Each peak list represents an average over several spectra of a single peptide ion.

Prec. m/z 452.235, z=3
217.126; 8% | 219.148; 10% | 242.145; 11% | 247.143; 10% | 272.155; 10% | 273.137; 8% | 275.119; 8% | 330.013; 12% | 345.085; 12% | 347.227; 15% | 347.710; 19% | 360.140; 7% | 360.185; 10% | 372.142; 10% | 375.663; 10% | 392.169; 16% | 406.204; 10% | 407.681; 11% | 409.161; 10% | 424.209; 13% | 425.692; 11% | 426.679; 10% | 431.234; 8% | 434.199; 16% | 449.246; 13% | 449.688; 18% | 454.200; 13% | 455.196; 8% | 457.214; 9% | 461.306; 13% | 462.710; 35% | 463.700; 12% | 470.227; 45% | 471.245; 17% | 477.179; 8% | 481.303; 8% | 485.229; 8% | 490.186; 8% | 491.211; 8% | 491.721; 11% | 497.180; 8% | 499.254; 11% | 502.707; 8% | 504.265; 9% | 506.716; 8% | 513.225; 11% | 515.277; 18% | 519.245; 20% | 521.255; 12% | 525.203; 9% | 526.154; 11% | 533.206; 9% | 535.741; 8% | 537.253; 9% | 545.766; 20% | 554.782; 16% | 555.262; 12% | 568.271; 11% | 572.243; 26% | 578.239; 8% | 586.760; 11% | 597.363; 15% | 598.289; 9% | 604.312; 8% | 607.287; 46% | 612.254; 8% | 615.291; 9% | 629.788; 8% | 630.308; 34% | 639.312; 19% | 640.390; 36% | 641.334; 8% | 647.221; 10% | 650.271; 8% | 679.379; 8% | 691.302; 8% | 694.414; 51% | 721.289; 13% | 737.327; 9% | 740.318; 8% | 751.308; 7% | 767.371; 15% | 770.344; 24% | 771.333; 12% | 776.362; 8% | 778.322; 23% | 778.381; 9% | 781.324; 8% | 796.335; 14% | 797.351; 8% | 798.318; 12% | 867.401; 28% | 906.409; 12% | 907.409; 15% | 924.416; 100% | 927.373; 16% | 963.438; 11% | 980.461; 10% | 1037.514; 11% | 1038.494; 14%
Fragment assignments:
470.23  y4
607.29  y5 +H
770.34  y6 +Y
867.40  y7 +P
434.20  y7^2
924.42  y8 +G
462.71  y8^2
1037.51  y9 +I
519.25  y9^2
554.78  y10^2 +A
604.31  y11^2 +V
247.14  b2 +FV
425.69  y7-17^2
906.41  y8-18
907.41  y8-17
454.20  y8-17^2
545.77  y10-18^2
219.15  a2
242.15  int(AIG)
455.20  int(GPYH)
721.29  int(PYHHGE)
Potential peptides:
1. FVAIGPYHHGEK (firm)
Mods: none
Formula: C64H91N17O16
Calculated monoisotopic mass: 1353.6830 Da
Bonds covered: 8 of 11
Order taken from the database: H9-K12

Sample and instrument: The origin of the sample is Zea mays. The method of fragmentation was CID.